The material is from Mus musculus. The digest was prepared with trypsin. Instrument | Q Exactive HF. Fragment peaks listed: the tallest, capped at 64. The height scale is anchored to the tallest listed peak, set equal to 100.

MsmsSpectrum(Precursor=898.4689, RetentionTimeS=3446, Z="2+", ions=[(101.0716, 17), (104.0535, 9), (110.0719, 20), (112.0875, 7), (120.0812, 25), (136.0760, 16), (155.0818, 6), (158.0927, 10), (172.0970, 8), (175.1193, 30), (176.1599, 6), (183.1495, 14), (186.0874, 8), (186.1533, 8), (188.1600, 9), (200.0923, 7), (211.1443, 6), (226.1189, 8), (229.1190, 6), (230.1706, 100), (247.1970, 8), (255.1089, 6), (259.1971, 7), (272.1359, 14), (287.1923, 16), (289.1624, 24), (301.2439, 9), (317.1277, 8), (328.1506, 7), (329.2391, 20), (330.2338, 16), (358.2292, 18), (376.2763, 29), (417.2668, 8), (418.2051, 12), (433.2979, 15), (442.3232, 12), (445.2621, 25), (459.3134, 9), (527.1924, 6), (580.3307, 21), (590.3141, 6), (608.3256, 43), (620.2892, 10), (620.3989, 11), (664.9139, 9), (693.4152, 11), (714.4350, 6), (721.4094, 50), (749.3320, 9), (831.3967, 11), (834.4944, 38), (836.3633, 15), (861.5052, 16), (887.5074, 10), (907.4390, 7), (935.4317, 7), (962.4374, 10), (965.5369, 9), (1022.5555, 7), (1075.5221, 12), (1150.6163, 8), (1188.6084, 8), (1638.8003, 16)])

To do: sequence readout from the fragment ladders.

Precursor m/z 898.4689, charge 2+, neutral mass 1794.923 Da.

y-ion ladder, read starting at the C-terminus, from H2O plus a proton (19.018):
y1 175.1193: +156.1015 = R
y2 289.1624: +114.0431 = N
y3 418.2051: +129.0427 = E
y? 831.3967: +413.1916 = unidentified residues
y? 962.4374: +131.0407 = M
y? 1075.5221: +113.0847 = L/I
y? 1188.6084: +113.0863 = L/I
Remaining mass between the last y ion and MH+: 607.32 = unidentified residues

Here is the b series, read from the N-terminus and starting from a proton (1.007):
b1 287.1923: +286.1850 = G with the terminal +229.16
b2 358.2292: +71.0369 = A
b3 445.2621: +87.0329 = S
b4 608.3256: +163.0635 = Y
b5 721.4094: +113.0838 = L/I
b6 834.4944: +113.0850 = L/I
b7 965.5369: +131.0425 = M
b8 1022.5555: +57.0186 = G
b9 1150.6163: +128.0608 = Q

Across the two ladders, b 1150.6163 to the complement of y 418.2051: 228.12 = possibly D + L/I, or E + V (order not shown)

These singly charged ions give only part of the sequence: [TMT6plex]-GASYLLMGQ[228.12]ENR. L = Leu or Ile.

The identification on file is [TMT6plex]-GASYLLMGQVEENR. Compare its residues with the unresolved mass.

Gap 228.12 -> VE (228.111)
Total: 1794.914 Da calculated, 1794.923 Da from the precursor.

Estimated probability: 0.99
Explained peaks:
ion	m/z
y1	175.12
y2	289.16
y3	418.21
y7	831.40
y8	962.44
y9	1075.52
y10	1188.61
b1	287.19
b2	358.23
b3	445.26
b4	608.33
b5	721.41
b6	834.49
b7	965.54
b8	1022.56
b9	1150.62
y1-NH3	158.09
y2-NH3	272.14
b4-H2O	590.31
a1	259.20
a2	330.23
a3	417.27
a4	580.33
a5	693.42
internal GQ	186.09
internal VE	229.12
internal MGQ	317.13
imm. Q	101.07
imm. M	104.05
imm. R-NH3	112.09
imm. Y	136.08
whole tag	230.17